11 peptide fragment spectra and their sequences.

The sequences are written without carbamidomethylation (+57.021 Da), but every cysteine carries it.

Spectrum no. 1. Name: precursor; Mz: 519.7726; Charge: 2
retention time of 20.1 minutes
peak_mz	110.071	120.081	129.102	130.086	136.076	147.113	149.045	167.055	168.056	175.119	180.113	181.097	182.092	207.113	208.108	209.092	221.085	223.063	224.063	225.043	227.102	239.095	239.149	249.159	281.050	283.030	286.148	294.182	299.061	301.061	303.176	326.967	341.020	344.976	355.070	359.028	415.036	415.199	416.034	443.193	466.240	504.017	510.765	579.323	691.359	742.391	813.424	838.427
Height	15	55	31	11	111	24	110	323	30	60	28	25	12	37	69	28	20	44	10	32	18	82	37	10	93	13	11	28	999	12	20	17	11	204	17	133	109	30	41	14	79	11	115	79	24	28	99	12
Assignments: precursor-H2O++ 510.77 | immonium Y 136.08 | y6+ 813.42 | y4+ 579.32 | y3+ 466.24 | b2-H2O+ 208.11 | y1+ 175.12 | y5+ 742.39 | b2-NH3+ 209.09 | y2+ 303.18 | b4-NH3+ 443.19 | y2-NH3+ 286.15
Peptide candidates:
1. QPAYLYQR [near certain]
Error: +1.2 ppm | Explained intensity: 21% | Precursor neutral mass: 1037.531 Da

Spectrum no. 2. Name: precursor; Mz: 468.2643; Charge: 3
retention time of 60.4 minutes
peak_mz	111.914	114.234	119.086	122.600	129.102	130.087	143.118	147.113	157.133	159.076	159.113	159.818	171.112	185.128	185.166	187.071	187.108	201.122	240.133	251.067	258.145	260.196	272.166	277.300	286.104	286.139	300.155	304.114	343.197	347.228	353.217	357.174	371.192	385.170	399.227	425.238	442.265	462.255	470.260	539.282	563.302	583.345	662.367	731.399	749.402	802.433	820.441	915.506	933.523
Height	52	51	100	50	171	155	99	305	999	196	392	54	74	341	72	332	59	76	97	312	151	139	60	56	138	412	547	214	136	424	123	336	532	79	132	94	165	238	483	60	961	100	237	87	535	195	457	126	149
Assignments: a2+ 157.13 | y5+ 563.30 | b3+ 300.16 | y7+ 749.40 | b4+ 371.19 | b5+ 470.26 | y8+ 820.44 | y3+ 347.23 | internal-DAV 286.14 | internal-SV-CO 159.11 | b2+ 185.13 | internal-DA 187.07 | y1+ 147.11 | y4+ 462.26 | y6+ 662.37 | internal-TDS 304.11 | internal-AS 159.08 | y8-H2O+ 802.43 | y1-H2O+ 129.10 | a5+ 442.27 | y1-NH3+ 130.09 | internal-ASV 258.15 | y9+ 933.52 | y2+ 260.20 | internal-TDS-H2O 286.10 | a4+ 343.20 | y9-H2O+ 915.51 | b6+ 583.35 | internal-AV-CO 143.12 | internal-ASV-H2O 240.13 | internal-VT 201.12 | internal-AV 171.11 | internal-SV 187.11
Peptide candidates:
1. ALDAVIASVTDSLK [near certain]
Error: -0.3 ppm | Explained intensity: 85% | Precursor neutral mass: 1401.771 Da

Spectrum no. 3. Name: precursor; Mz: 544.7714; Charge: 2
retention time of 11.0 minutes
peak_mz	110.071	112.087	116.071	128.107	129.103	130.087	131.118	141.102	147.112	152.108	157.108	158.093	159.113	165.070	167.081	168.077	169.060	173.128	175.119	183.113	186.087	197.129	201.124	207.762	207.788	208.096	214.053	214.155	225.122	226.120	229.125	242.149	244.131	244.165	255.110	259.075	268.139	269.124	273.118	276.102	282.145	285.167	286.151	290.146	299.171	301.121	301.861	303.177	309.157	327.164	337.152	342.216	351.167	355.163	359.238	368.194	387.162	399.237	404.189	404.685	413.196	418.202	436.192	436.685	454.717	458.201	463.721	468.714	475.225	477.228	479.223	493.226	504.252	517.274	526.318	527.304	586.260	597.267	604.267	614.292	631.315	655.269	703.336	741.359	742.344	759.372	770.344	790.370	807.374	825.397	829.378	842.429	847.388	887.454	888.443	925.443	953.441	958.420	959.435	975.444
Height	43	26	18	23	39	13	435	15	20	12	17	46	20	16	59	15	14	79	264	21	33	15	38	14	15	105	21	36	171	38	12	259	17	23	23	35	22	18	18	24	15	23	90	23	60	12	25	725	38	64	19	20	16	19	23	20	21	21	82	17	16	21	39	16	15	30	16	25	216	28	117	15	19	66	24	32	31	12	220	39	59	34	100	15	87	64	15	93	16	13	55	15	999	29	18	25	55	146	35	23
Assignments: y8+ 847.39 | y2+ 303.18 | y1+ 175.12 | b2+ 242.15 | y5+ 604.27 | y4+ 475.23 | b2-NH3+ 225.12 | y9-NH3+ 958.42 | y9-H2O++ 479.22 | y6+ 703.34 | y7+ 790.37 | y2-NH3+ 286.15 | b3+ 299.17 | y8-H2O+ 829.38 | y1-NH3+ 158.09 | internal-GSV-H2O 226.12 | a2+ 214.16 | internal-QG 186.09 | y5-H2O+ 586.26 | y4-NH3+ 458.20 | immonium R-NH3 112.09 | internal-QGS-H2O 255.11 | y9+ 975.44 | y2-H2O+ 285.17 | y3+ 418.20 | b4-H2O+ 368.19 | internal-QGS 273.12 | y1-H2O+ 157.11 | internal-GSV 244.13 | b3-NH3+ 282.15
Peptide candidates:
1. LQGSVEGDQR [near certain]
Error: +2.2 ppm | Explained intensity: 62% | Precursor neutral mass: 1087.528 Da

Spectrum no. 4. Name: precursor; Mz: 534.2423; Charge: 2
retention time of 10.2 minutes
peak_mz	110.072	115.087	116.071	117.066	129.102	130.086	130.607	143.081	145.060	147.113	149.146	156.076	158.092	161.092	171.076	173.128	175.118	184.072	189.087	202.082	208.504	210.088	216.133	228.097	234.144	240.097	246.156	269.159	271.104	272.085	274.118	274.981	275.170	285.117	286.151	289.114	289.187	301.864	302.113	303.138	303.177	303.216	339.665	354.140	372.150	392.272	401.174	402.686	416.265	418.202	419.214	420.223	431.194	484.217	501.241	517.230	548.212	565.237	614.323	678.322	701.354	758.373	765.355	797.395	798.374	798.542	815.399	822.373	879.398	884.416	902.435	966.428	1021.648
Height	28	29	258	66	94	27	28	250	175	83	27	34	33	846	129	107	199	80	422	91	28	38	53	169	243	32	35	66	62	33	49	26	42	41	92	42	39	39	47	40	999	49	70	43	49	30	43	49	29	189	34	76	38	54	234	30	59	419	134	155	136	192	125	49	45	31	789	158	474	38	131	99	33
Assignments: y2+ 303.18 | a2+ 161.09 | y8-CH4SO+ 815.40 | y8+ 879.40 | b2+ 189.09 | y4+ 565.24 | y4-CH4SO+ 501.24 | y1+ 175.12 | y7-CH4SO+ 758.37 | y3+ 418.20 | internal-SG 145.06 | b3-H2O+ 228.10 | y7+ 822.37 | y5+ 678.32 | y6-CH4SO+ 701.35 | y5-CH4SO+ 614.32 | y9-CH4SO+ 902.44 | b2-H2O+ 171.08 | y6+ 765.36 | y9+ 966.43 | y2-NH3+ 286.15 | internal-SGG 202.08 | internal-SGG-H2O 184.07 | y5++ 339.67 | internal-SG-CO 117.07 | y4-NH3+ 548.21 | b5-H2O+ 372.15 | y7-H2O++ 402.69 | y3-NH3+ 401.17 | internal-SGGS 289.11 | b4-H2O+ 285.12 | y8-H2O++ 431.19 | y1-NH3+ 158.09
Peptide candidates:
1. TSGGSIM(+15.99)DQR [near certain]
Error: -1.2 ppm | Explained intensity: 74% | Precursor neutral mass: 1066.470 Da

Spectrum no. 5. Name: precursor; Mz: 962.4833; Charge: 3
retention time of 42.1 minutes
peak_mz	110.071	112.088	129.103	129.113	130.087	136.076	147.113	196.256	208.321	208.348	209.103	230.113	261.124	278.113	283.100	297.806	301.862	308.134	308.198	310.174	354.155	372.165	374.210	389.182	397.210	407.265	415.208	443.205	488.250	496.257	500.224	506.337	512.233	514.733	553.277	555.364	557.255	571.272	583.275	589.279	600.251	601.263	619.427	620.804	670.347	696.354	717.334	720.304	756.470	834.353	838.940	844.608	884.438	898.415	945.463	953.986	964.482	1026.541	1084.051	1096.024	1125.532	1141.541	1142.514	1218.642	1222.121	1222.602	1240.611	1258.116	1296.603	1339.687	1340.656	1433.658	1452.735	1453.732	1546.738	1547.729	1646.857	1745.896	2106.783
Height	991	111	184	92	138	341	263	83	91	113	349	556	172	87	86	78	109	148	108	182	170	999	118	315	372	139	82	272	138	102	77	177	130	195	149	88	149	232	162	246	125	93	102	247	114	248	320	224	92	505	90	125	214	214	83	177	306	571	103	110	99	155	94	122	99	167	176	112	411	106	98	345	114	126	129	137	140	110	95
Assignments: b3+ 372.17 | immonium H 110.07 | y19++ 1026.54 | b8+ 834.35 | y12+ 1296.60 | y3+ 397.21 | internal-AH 209.10 | y13+ 1433.66 | immonium Y 136.08 | y13++ 717.33 | b4+ 443.21 | y1+ 147.11 | y6+ 696.35 | b12++ 620.80 | b11++ 571.27 | b7+ 720.30 | y8+ 898.42 | b10++ 514.73 | y1-H2O+ 129.10 | y2+ 310.17 | internal-PPIVV 506.34 | b12+ 1240.61 | b3-H2O+ 354.16 | b12-H2O+ 1222.60 | y5+ 583.28 | b11+ 1141.54 | b6+ 557.26 | b16+ 1646.86 | internal-PPIV 407.27 | y1-NH3+ 130.09 | y14+ M+1 1547.73 | y4+ 512.23 | y14+ 1546.74 | b14+ M+1 1453.73 | b13++ 670.35 | b14+ 1452.74 | internal-PPI 308.20 | b13+ 1339.69 | y23++ 1222.12 | y10+ 1125.53 | internal-YN 278.11 | a4+ 415.21 | b5+ 500.22
Peptide candidates:
1. YAHAGGYNPPIVVIHGNQVSDLADSYK [near certain]
Error: +4.7 ppm | Explained intensity: 67% | Precursor neutral mass: 2884.428 Da

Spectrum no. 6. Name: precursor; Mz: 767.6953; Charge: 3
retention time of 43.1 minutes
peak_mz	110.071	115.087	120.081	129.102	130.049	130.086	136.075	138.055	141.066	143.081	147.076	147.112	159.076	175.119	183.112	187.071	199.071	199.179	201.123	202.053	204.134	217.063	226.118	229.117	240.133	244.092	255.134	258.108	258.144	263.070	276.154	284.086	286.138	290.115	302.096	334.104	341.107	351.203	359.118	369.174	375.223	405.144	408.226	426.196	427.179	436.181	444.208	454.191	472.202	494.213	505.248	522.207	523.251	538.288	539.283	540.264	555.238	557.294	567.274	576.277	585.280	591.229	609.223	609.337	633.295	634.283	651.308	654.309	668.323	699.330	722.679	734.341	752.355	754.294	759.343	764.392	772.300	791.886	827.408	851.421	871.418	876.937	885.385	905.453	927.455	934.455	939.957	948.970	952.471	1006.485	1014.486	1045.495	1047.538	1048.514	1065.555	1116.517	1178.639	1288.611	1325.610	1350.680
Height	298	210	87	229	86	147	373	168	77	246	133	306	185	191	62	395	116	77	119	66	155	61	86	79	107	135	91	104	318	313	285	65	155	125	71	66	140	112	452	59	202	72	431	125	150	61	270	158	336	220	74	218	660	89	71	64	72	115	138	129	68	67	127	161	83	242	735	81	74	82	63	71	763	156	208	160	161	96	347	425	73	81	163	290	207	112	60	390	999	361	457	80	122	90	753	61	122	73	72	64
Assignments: y17++ 948.97 | immonium Y 136.08 | y18++ 1006.49 | y14++ 827.41 | y2-H2O+ 258.14 | y1+ 147.11 | y16++ 905.45 | y2+ 276.15 | b2+ 143.08 | y1-H2O+ 129.10 | a2+ 115.09 | y3+ 375.22 | y1-NH3+ 130.09 | b3+ 290.12 | y13++ 791.89 | y4+ 538.29 | immonium F 120.08 | b3-CH4SO+ 226.12 | y15++ 876.94 | y11-H2O++ 654.31 | y7+ 871.42 | b4+ 405.14 | y11+ 1325.61 | b12-NH3++ 585.28 | internal-AM(+15.99)D 334.10 | y17-H2O++ 939.96
Peptide candidates:
1. AAM(+15.99)DSGVATRPIEDFDAYVEK [near certain]
Error: +0.4 ppm | Explained intensity: 25% | Precursor neutral mass: 2300.064 Da

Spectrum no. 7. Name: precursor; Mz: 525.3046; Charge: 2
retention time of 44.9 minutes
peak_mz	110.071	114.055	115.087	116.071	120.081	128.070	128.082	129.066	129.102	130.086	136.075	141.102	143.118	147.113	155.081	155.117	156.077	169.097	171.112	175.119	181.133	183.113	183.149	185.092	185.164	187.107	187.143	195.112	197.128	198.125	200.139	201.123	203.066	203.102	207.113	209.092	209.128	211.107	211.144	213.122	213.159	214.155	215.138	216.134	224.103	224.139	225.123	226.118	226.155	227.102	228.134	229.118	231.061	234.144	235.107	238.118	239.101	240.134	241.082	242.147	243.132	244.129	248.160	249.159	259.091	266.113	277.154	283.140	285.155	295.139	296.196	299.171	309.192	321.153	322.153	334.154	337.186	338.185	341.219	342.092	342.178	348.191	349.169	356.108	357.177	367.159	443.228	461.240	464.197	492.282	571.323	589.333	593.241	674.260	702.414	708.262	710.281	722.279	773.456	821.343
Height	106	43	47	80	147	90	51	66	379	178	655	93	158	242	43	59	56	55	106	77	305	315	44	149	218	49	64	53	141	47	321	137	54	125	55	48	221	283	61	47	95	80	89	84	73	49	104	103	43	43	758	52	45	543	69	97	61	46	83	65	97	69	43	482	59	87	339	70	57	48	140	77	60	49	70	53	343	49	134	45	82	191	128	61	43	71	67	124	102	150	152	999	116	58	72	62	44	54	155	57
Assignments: y5+ 589.33 | immonium Y 136.08 | a2+ 249.16 | y1-H2O+ 129.10 | b2+ 277.15 | y1+ 147.11 | b3+ 348.19 | y1-NH3+ 130.09 | y7+ 773.46 | y5-H2O+ 571.32 | y4+ 492.28 | immonium F 120.08 | internal-PPF 342.18 | y6+ 702.41 | internal-PPFT 443.23 | y2+ 248.16
Peptide candidates:
1. IYALPPFTK [near certain]
Error: -1.0 ppm | Explained intensity: 33% | Precursor neutral mass: 1048.595 Da

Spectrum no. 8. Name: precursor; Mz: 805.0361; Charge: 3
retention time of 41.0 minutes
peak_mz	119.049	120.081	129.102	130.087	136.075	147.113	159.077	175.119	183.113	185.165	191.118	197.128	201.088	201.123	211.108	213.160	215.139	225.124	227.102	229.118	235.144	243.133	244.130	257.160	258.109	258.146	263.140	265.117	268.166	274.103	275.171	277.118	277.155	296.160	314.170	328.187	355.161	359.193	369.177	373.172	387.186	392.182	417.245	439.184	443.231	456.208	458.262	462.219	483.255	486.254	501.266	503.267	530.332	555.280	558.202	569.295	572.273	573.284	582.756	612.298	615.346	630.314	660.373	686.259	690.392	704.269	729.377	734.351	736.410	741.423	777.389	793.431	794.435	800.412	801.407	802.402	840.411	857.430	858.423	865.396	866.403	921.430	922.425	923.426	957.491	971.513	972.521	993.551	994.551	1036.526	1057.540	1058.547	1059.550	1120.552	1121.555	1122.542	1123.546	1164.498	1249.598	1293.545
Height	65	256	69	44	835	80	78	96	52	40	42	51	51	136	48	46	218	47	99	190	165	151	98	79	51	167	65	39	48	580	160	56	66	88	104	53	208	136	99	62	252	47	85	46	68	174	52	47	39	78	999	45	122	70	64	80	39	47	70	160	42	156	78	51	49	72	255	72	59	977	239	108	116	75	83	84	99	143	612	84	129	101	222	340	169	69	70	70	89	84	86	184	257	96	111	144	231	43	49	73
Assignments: y4+ 501.27 | immonium Y 136.08 | y7+ 858.42 | immonium F 120.08 | y6+ 729.38 | y3-NH3+ 387.19 | a2+ 215.14 | internal-PEQ 355.16 | y8+ 957.49 | y2-NH3+ 258.15 | y5-H2O+ 612.30 | y2+ 275.17 | y5+ 630.31 | b2+ 243.13 | y9+ M+1 1121.56 | b3+ 314.17 | y7-H2O+ 840.41 | y9+ 1120.55 | b3-H2O+ 296.16 | y1+ 147.11 | y2-H2O+ 257.16 | b11+ 1293.55 | y1-H2O+ 129.10 | b4-H2O+ 443.23 | internal-VEV 328.19 | y10+ 1249.60 | internal-EYV 392.18 | b2-H2O+ 225.12 | y1-NH3+ 130.09 | b10+ 1164.50 | y4-H2O+ 483.26 | b5-H2O+ 572.27
Peptide candidates:
1. ELAFEQM(+15.99)NNAEYVEVEPEQK [near certain]
Error: +3.0 ppm | Explained intensity: 43% | Precursor neutral mass: 2412.086 Da

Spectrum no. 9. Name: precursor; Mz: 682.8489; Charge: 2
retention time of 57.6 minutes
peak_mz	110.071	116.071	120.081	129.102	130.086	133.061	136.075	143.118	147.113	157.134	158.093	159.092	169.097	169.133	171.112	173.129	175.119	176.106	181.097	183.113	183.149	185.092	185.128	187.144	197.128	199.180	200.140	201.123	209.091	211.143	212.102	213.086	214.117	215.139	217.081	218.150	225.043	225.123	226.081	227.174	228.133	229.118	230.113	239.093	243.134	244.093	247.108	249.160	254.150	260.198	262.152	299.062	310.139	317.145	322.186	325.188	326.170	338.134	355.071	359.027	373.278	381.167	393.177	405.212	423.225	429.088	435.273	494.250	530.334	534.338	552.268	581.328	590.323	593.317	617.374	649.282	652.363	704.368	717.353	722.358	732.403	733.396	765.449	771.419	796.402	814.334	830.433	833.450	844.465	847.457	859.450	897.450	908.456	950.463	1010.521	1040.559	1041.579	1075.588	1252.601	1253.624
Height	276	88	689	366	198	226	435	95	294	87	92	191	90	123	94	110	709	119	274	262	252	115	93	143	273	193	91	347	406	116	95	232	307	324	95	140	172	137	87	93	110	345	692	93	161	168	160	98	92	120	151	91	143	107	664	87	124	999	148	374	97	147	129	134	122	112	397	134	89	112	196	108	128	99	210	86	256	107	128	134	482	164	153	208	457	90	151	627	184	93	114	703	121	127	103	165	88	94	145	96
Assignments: b3-NH3+ 338.13 | y1+ 175.12 | y7+ 897.45 | immonium F 120.08 | y2+ 322.19 | y7-CH4SO+ 833.45 | y6-CH4SO+ 732.40 | y6+ 796.40 | b2-NH3+ 209.09 | y3+ 435.27 | y5-CH4SO+ 617.37 | b5-NH3+ 552.27 | y4+ 534.34 | y8+ 1010.52 | y1-NH3+ 158.09 | b7-NH3+ 814.33
Peptide candidates:
1. QPELTDM(+15.99)VIFR [near certain]
Error: +1.9 ppm | Explained intensity: 33% | Precursor neutral mass: 1363.683 Da

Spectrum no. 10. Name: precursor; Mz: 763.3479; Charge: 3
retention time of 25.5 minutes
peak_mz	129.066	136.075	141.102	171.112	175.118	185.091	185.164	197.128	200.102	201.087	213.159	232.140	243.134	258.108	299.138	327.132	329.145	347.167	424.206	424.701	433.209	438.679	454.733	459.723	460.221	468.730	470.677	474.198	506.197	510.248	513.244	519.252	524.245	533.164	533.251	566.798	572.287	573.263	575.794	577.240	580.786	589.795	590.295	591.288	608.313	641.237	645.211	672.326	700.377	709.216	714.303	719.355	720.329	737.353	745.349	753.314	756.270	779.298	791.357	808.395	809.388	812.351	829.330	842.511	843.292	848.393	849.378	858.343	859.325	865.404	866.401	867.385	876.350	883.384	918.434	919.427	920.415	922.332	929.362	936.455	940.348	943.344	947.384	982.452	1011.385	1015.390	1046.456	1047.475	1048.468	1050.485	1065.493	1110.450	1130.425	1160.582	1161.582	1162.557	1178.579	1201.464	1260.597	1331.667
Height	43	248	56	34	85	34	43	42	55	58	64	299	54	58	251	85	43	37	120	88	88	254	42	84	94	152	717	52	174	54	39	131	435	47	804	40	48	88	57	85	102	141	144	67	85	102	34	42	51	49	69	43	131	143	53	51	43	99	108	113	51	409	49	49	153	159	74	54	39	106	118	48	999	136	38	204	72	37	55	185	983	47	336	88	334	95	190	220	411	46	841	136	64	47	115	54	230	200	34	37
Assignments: y8-CH4SO+ 876.35 | y8+ 940.35 | b11+ 1065.49 | b11++ 533.25 | y8++ 470.68 | b11-H2O++ 524.25 | b11-NH3+ 1048.47 | y9-CH4SO+ 947.38 | y9+ 1011.39 | y2+ 232.14 | y8-CH4SO++ 438.68 | b12+ 1178.58 | b11-H2O+ 1047.48 | b10-NH3+ 919.43 | y10-CH4SO+ 1046.46 | b10+ 936.46 | y9++ 506.20 | b9-NH3+ 848.39 | y7+ 843.29 | b10++ 468.73 | b6-H2O+ 590.30 | b7+ 737.35 | b12++ 589.80 | y10+ 1110.45 | b7-NH3+ 720.33 | b9-H2O++ 424.21 | b9+ M+1 866.40 | b8+ 808.40 | b8-NH3+ 791.36 | b9+ 865.40 | y5+ 641.24 | b12-H2O++ 580.79 | y7-CH4SO+ 779.30 | b10-NH3++ 460.22 | b9-NH3++ 424.70 | b9++ 433.21 | y5-CH4SO+ 577.24 | y1+ 175.12 | b6+ 608.31 | b10-H2O++ 459.72 | b6-NH3+ 591.29 | internal-IV 213.16 | internal-AE 201.09 | internal-EAG 258.11 | b2+ 200.10 | internal-EI 243.13 | y9-CH4SO++ 474.20 | internal-PSDM(+15.99)M(+15.99)D 709.22 | y17-H2O++ 867.39 | b12-H2O+ 1160.58 | internal-AEAG 329.15 | b7-H2O+ 719.36 | internal-IV-CO 185.16 | y6+ 756.27 | internal-AG 129.07 | b10-H2O+ 918.43 | b14-NH3+ 1331.67 | y8-H2O+ 922.33 | y3+ 347.17 | internal-VA 171.11 | internal-PS 185.09
Peptide candidates:
1. QALSHAEAGAEIVAPSDM(+15.99)M(+15.99)DGR [near certain]
Error: +0.4 ppm | Explained intensity: 78% | Precursor neutral mass: 2287.022 Da

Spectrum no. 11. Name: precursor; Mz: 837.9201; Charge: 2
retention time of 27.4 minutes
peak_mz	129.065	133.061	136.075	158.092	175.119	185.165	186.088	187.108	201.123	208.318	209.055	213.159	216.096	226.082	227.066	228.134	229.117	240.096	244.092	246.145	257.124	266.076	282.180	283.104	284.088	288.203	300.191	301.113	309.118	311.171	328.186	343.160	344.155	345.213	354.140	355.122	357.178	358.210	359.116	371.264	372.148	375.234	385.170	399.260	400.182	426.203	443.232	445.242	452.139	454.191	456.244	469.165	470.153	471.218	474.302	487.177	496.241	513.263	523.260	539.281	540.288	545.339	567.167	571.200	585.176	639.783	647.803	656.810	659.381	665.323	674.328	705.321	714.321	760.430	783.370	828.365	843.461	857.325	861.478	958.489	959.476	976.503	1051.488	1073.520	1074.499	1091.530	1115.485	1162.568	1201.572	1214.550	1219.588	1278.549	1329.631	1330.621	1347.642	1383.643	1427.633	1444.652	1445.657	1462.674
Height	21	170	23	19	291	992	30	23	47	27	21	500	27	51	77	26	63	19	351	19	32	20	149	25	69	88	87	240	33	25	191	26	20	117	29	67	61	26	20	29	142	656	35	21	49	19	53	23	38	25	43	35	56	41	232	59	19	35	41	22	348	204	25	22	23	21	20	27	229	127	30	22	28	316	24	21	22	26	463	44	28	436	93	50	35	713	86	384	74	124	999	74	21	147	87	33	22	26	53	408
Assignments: y12+ 1219.59 | a2+ 185.17 | y10+ 1091.53 | y3+ 375.23 | b2+ 213.16 | y8+ 861.48 | y9+ 976.50 | y14+ 1462.67 | y11+ 1162.57 | internal-DQ 244.09 | y7+ 760.43 | y1+ 175.12 | internal-DQG 301.11 | y4+ 474.30 | y6+ 659.38 | y5+ 545.34 | b3+ 328.19 | y13-NH3+ 1330.62 | internal-DQGA 372.15 | y13-H2O++ 665.32 | y2+ 288.20 | a3+ 300.19 | y13+ 1347.64 | y12-H2O+ 1201.57 | internal-ID 229.12 | internal-IDQ 357.18 | y14-NH3+ 1445.66 | y10-H2O+ 1073.52 | internal-SI 201.12 | y9-H2O+ 958.49 | b4+ 456.24 | y10-NH3+ 1074.50 | b5+ 513.26 | internal-QGA 257.12 | y13++ 674.33 | internal-QG 186.09 | y9-NH3+ 959.48 | internal-TN 216.10 | y14-H2O+ 1444.65 | y3-NH3+ 358.21 | internal-VS 187.11 | y8-H2O+ 843.46 | internal-GA 129.07 | y13-H2O+ 1329.63 | internal-GADD 359.12 | b5-NH3+ 496.24 | y1-NH3+ 158.09
Peptide candidates:
1. VIDQGADDTTNAVSIR [near certain]
Error: +2.2 ppm | Explained intensity: 78% | Precursor neutral mass: 1673.826 Da

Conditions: Cleaved with trypsin. Acquisition details: instrument Q Exactive, fragmentation HCD.